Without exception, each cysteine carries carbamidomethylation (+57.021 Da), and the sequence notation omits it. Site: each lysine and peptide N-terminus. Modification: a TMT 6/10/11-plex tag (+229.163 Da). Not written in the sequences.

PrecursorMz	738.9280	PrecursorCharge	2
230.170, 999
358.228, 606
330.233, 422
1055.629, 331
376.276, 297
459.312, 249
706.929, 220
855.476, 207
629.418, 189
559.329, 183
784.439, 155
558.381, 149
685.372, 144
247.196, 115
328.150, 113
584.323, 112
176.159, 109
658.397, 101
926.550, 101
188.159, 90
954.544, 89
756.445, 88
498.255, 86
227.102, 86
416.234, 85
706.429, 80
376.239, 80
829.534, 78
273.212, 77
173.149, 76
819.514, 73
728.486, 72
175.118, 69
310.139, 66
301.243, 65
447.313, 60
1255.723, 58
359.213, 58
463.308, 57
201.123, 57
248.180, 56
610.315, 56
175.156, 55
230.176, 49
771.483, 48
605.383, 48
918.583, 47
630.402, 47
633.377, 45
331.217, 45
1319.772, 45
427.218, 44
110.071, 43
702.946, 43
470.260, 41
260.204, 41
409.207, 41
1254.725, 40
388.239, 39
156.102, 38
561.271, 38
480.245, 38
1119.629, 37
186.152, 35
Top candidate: QPETVAVM(ox)K
Estimated confidence: firm
Modifications: oxidation on M8 | Calculated monoisotopic mass: 1475.8423 Da | Neutral mass: 1475.841 Da
Ion assignments: {"230.170": "cleaved tag", "310.139": "int(PET-18)", "328.150": "int(PET)", "330.233": "a1", "358.228": "b1", "376.276": "y1", "427.218": "int(PETV)", "459.312": "y2-64", "498.255": "int(PETVA)", "558.381": "y3-64", "584.323": "b3", "629.418": "y4-64", "685.372": "b4", "706.929": "precursor-64^2+", "728.486": "y5-64", "756.445": "a5", "784.439": "b5", "829.534": "y6-64", "855.476": "b6", "926.550": "a7", "954.544": "b7", "1055.629": "y8-64", "1119.629": "y8"}

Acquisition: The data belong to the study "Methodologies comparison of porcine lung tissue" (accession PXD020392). The sample material stems from Sus scrofa domesticus. Sample details: material: lung tissue; tmt mix: control and hydrogen sulfide inhalation lung samples; fraction: fraction 4. Protease for the digest: trypsin. Mass spectrometer: Orbitrap Fusion Lumos. Fragmentation method: HCD.